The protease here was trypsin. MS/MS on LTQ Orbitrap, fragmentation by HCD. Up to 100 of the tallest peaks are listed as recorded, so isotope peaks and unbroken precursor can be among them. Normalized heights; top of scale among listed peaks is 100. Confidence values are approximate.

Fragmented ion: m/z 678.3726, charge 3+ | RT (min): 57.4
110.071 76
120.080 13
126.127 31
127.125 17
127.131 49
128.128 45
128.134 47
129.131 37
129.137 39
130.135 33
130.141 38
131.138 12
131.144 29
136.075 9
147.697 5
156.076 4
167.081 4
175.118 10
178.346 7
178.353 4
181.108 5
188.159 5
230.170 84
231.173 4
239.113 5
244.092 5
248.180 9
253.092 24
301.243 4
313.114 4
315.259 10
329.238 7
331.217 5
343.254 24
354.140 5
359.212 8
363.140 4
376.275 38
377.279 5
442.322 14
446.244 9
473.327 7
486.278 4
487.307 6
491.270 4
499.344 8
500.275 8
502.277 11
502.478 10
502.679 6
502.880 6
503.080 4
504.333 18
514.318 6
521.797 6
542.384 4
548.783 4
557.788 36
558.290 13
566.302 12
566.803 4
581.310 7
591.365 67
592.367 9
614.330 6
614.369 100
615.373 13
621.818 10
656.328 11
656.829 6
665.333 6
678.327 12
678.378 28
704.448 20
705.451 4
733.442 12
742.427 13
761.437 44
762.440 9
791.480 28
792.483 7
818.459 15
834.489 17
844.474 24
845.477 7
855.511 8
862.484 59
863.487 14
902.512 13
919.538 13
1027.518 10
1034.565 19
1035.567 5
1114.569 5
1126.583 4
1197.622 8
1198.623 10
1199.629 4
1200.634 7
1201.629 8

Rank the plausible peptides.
{"[TMT6plex]-LVGDFTHDQSISQK[TMT6plex]": "firm"}

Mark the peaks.
110.07 immonium H
120.08 immonium F
126.13 tag reporter
127.13 tag reporter
127.13 tag reporter
128.13 tag reporter
128.13 tag reporter
129.13 tag reporter
129.14 tag reporter
130.14 tag reporter
130.14 tag reporter
131.14 tag reporter
131.14 tag reporter
230.17 cleaved tag
231.17 cleaved tag isotope
239.11 int. TH
244.09 int. DQ
253.09 int. HD
315.26 a1+
343.25 b1+
354.14 int. THD
376.28 y1+
377.28 y1+ isotope
442.32 b2+
487.31 y2-NH3+
491.27 b7-H2O++
499.34 b3+
500.28 b7++
504.33 y2+
548.78 b8-H2O++
557.79 b8++
558.29 b8++ isotope
591.37 y3+
592.37 y3+ isotope
614.37 b4+
615.37 b4+ isotope
621.82 b9++
656.33 b10-H2O++
656.83 b10-H2O++ isotope
665.33 b10++
704.45 y4+
705.45 y4+ isotope
733.44 a5+
761.44 b5+
762.44 b5+ isotope
791.48 y5+
792.48 y5+ isotope
834.49 a6+
844.47 b6-H2O+
845.48 b6-H2O+ isotope
862.48 b6+
863.49 b6+ isotope
902.51 y6-NH3+
919.54 y6+
1034.57 y7+
1035.57 y7+ isotope
1114.57 b8+

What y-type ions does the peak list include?
y1, y2, y3, y4, y5, y6 and y7.

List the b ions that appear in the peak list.
b1, b2, b3, b4, b5, b6, b7, b8, b9 and b10.

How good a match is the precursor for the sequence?
From the calculated m/z, 678.3738, an error of -1.7 ppm follows.